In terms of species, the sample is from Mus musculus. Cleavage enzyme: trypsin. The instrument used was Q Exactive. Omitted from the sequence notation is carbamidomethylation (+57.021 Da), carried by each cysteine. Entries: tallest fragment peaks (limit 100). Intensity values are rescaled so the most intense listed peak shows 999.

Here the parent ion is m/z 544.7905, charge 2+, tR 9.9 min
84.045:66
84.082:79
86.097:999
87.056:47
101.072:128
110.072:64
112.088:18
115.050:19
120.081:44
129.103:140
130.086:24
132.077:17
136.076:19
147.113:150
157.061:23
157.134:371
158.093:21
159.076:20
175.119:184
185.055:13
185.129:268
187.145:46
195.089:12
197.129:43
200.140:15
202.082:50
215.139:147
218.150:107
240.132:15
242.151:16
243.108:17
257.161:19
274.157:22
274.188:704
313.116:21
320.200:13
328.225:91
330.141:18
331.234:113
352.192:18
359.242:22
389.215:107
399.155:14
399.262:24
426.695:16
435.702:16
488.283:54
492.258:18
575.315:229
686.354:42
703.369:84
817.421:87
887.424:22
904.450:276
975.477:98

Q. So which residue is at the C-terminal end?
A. Arginine [R].

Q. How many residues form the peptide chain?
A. 10 residues in total.

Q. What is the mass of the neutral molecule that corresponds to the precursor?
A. With 1.00728 as the proton mass, (m/z − 1.00728) × 2 = 1087.566 Da.

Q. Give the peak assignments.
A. 175.119 [y1 +R]; 274.188 [y2 +V]; 389.215 [y3 +D]; 488.283 [y4 +V]; 575.315 [y5 +S]; 703.369 [y6 +Q]; 352.192 [y6^2]; 817.421 [y7 +N]; 904.450 [y8 +S]; 185.129 [b2 +IA]; 158.093 [y1-NH3]; 257.161 [y2-NH3]; 686.354 [y6-NH3]; 887.424 [y8-NH3]; 157.134 [a2]; 159.076 [int. AS]; 202.082 [int. SN]; 243.108 [int. NQ]; 330.141 [int. SNQ]; 84.045 [Q-NH3 immonium]; 86.097 [L/I immonium]; 87.056 [N immonium]; 101.072 [Q immonium]; 112.088 [R-NH3 immonium]

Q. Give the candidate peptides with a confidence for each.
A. IASNQSVDVR
Probability correct: 99%